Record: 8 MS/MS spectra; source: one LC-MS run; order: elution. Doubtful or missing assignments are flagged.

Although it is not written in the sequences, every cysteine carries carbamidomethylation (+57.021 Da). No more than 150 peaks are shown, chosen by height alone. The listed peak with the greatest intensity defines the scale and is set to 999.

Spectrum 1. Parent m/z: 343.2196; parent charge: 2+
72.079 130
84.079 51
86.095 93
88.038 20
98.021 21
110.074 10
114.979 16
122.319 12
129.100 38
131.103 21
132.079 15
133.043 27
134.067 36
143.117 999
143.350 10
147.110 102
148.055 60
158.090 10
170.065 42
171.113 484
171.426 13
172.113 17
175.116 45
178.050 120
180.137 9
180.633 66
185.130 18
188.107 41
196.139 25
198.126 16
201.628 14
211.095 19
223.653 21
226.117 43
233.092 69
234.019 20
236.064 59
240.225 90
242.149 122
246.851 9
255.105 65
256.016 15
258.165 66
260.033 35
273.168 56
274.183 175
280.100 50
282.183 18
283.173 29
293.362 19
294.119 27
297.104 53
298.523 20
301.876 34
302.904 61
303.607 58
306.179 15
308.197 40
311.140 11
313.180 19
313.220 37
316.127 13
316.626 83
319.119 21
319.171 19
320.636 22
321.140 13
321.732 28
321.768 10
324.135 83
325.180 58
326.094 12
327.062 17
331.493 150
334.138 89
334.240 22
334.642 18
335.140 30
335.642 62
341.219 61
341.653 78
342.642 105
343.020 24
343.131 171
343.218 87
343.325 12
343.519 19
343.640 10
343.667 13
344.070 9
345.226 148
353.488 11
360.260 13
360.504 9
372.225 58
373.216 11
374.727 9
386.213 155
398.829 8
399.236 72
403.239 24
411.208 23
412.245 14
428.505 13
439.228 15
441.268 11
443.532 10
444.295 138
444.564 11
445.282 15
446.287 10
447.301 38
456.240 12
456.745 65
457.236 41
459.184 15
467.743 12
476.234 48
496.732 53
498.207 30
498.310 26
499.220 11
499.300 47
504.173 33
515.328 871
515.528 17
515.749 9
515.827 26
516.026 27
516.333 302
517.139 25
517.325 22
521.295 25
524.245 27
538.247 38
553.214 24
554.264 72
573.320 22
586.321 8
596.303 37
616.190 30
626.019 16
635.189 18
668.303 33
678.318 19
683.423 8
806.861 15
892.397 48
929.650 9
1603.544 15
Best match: AVAVAVR
How sure: weak, 60%
Alternative assignments: other - weak, 40%
Peak annotations: [(72.079, "immonium V"), (143.117, "a2"), (158.090, "y1-17"), (171.113, "b2"), (175.116, "y1"), (242.149, "b3"), (258.165, "y5^2"), (274.183, "y2"), (313.220, "a4"), (341.219, "b4"), (343.218, "parent^2"), (345.226, "y3"), (444.295, "y4"), (498.310, "y5-17"), (515.328, "y5")]

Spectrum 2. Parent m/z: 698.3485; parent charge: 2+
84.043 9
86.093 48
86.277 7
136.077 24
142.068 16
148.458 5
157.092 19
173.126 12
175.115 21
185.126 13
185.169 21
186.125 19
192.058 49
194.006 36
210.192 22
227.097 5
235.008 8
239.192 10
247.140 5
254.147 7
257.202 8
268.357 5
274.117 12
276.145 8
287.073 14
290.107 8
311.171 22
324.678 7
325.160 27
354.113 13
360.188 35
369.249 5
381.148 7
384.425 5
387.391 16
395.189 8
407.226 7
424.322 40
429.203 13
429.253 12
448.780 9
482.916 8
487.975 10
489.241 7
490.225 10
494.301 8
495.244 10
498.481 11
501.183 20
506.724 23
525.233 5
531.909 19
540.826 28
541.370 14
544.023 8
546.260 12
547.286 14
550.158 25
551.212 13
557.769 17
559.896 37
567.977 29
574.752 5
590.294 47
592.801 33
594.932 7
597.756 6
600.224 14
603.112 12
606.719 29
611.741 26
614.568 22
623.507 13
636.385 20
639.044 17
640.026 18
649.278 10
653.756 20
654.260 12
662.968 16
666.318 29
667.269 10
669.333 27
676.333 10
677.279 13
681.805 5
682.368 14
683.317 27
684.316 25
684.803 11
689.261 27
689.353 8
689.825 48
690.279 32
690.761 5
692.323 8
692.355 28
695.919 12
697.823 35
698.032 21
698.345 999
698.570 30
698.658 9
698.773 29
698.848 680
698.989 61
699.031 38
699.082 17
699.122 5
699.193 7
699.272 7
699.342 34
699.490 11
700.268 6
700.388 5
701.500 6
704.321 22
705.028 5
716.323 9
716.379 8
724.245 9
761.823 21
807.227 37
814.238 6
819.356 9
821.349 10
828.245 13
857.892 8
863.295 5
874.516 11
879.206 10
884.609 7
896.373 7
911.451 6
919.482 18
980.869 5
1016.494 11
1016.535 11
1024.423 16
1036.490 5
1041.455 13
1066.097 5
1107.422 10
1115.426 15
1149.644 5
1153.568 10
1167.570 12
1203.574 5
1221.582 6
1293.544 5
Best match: none found

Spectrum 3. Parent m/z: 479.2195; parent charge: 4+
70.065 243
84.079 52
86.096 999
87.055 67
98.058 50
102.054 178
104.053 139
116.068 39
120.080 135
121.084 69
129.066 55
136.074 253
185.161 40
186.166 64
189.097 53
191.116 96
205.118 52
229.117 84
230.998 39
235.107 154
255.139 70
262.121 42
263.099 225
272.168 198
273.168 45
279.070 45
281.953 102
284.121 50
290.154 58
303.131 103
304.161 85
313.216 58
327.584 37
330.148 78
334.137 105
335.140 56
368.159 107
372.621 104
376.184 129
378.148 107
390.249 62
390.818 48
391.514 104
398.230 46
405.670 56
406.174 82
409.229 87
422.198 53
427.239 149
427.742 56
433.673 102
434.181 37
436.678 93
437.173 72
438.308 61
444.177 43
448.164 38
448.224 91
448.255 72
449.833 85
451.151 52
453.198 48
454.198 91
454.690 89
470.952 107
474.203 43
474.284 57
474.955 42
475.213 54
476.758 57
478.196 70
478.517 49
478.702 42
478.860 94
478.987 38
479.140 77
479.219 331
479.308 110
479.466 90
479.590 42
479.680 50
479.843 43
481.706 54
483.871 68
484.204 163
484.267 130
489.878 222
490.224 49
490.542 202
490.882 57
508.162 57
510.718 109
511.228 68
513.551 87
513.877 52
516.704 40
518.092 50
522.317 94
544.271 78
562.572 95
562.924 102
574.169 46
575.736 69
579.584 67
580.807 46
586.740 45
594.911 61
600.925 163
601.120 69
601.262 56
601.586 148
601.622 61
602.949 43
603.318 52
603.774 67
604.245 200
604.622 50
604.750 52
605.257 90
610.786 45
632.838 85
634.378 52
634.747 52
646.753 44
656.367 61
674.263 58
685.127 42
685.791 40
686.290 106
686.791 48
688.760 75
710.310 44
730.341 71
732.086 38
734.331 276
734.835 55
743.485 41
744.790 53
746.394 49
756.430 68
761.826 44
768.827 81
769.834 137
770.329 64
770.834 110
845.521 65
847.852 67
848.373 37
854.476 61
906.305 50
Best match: no reliable match

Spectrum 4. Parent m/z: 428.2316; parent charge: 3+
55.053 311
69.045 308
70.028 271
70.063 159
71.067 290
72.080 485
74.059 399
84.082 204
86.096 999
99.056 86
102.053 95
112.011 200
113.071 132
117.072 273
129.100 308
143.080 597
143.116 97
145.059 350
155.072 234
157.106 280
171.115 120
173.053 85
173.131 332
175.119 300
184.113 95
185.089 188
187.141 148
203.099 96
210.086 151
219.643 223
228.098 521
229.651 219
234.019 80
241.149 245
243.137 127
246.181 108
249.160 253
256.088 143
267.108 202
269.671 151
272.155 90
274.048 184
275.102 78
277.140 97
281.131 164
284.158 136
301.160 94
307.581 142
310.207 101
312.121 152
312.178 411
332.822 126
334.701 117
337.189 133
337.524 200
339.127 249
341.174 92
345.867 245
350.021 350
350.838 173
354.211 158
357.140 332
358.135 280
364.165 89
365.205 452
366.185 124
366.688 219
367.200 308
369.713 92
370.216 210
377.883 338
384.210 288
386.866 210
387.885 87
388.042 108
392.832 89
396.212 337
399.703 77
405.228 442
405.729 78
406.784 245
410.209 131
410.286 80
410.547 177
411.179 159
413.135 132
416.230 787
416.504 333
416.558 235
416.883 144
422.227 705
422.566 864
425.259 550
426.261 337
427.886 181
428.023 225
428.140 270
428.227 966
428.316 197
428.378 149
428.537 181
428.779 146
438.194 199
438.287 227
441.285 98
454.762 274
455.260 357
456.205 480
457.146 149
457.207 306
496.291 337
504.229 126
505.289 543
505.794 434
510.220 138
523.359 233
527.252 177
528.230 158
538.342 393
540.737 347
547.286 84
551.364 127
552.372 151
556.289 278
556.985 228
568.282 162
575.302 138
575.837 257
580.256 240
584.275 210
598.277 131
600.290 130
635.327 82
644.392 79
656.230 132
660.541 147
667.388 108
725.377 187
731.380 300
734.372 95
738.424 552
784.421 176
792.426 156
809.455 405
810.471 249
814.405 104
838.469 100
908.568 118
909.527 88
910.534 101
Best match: unknown

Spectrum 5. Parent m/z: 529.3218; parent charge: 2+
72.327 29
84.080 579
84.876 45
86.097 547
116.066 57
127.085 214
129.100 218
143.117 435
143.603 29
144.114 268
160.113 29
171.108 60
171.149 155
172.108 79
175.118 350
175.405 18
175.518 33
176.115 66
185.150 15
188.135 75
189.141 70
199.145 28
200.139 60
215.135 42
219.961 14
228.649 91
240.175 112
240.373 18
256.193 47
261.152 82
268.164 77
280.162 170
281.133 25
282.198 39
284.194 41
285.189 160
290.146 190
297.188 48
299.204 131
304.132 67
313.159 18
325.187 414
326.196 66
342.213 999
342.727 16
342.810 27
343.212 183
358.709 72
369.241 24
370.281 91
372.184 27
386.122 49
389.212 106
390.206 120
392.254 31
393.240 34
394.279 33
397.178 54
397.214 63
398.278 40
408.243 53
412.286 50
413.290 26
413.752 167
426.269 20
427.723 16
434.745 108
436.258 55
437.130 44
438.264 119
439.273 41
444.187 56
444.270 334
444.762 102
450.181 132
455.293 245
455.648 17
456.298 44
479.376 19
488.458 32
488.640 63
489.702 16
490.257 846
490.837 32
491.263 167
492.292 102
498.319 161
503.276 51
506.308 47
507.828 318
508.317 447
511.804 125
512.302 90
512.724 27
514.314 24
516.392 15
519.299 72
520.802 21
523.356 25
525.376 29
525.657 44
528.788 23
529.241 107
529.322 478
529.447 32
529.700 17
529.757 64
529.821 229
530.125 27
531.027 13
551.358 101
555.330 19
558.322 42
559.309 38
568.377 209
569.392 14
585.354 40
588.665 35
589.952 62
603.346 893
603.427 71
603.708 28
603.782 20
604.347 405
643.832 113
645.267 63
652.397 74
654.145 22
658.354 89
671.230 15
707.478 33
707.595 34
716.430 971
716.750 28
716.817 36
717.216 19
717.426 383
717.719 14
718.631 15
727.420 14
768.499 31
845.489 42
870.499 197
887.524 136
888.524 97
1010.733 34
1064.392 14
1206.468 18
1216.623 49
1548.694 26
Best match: not identified

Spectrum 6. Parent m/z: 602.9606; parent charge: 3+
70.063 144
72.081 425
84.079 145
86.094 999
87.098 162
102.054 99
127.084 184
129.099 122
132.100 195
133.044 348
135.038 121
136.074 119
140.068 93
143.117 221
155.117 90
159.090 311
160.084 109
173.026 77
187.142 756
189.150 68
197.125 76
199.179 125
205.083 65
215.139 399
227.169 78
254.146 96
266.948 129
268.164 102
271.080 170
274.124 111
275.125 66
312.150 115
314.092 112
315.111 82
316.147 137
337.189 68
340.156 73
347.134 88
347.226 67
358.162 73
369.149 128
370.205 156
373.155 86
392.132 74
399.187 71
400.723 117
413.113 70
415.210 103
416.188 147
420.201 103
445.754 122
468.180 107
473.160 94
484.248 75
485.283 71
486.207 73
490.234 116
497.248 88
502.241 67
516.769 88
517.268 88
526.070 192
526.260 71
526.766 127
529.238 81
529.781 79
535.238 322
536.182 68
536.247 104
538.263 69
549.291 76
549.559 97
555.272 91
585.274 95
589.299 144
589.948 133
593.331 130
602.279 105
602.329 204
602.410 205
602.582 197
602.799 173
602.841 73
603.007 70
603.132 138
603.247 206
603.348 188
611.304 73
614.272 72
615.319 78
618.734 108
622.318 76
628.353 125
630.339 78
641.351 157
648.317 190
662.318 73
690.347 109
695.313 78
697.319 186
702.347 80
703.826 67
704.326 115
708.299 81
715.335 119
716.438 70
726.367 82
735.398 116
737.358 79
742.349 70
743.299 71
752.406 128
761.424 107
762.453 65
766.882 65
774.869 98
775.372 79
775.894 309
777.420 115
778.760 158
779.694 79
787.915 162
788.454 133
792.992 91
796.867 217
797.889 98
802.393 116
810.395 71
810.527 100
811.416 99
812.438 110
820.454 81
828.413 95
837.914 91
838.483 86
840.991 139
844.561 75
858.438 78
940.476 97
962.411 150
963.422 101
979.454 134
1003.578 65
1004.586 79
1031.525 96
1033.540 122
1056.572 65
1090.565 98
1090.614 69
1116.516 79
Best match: no peptide assigned

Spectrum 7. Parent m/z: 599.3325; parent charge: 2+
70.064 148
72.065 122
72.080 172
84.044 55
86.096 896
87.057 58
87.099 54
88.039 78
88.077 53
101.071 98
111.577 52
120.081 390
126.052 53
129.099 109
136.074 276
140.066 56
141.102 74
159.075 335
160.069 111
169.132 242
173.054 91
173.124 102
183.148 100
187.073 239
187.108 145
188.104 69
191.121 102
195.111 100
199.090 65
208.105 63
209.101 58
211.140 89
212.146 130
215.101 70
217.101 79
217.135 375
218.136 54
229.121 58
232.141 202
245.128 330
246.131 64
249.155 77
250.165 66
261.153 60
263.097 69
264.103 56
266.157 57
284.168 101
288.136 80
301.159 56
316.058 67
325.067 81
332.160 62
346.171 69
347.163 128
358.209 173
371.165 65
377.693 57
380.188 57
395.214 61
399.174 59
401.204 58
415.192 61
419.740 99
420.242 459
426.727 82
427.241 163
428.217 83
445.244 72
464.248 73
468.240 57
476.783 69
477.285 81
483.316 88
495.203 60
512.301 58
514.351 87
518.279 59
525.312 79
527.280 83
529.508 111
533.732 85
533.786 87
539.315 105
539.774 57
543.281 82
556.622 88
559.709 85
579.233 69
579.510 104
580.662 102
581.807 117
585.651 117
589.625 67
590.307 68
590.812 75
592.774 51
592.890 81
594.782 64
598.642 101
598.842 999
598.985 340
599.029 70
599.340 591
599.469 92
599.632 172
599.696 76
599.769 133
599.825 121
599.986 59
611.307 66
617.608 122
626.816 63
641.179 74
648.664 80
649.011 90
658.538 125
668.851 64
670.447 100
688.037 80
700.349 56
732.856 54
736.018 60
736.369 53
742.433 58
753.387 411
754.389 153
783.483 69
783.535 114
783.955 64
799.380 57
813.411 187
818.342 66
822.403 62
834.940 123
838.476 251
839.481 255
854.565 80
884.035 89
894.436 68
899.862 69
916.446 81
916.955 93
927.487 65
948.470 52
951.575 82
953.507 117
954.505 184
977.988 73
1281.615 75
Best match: none found

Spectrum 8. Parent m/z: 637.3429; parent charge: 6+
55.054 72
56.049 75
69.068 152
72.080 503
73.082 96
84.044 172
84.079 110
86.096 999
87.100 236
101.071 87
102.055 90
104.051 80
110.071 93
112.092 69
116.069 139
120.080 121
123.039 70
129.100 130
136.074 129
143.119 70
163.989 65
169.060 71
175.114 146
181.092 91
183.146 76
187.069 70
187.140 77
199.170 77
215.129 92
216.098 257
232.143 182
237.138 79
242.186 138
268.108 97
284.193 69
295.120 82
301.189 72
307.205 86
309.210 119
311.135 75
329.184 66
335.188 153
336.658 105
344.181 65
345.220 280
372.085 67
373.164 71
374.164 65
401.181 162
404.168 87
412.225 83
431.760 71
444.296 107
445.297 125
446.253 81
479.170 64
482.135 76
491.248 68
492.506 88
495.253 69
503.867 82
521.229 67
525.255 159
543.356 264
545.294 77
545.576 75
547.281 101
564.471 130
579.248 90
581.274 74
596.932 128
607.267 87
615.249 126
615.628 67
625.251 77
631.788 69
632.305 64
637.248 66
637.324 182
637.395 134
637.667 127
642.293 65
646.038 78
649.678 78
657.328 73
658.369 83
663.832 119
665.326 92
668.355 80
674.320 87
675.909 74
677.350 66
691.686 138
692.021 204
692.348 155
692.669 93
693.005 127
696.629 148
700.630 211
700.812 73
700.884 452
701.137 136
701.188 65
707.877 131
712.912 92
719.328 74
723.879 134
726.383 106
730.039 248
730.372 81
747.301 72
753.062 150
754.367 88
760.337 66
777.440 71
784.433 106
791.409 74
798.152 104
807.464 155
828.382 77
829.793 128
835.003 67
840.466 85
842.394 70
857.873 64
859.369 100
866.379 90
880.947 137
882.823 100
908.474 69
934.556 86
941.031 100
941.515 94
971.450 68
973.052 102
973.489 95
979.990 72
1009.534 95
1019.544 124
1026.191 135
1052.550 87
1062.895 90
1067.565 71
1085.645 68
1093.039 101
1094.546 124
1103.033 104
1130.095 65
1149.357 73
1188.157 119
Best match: unidentified

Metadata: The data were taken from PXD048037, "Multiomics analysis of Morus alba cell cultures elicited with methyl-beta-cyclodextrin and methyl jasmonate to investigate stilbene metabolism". The sample analysed here came from Morus alba. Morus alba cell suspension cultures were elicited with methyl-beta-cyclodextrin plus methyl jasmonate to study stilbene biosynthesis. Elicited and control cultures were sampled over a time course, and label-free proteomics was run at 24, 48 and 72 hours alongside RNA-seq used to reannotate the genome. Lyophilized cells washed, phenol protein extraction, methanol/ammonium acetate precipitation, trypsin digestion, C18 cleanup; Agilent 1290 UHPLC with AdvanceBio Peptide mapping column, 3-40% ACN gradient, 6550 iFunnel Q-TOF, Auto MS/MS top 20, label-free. Recorded for this sample: material: suspension culture cells; extract: total protein, phenol extraction, tryptic digest. Protein digestion was performed with trypsin. Instrument and fragmentation method: 6550 iFunnel Q-TOF LC/MS, CID.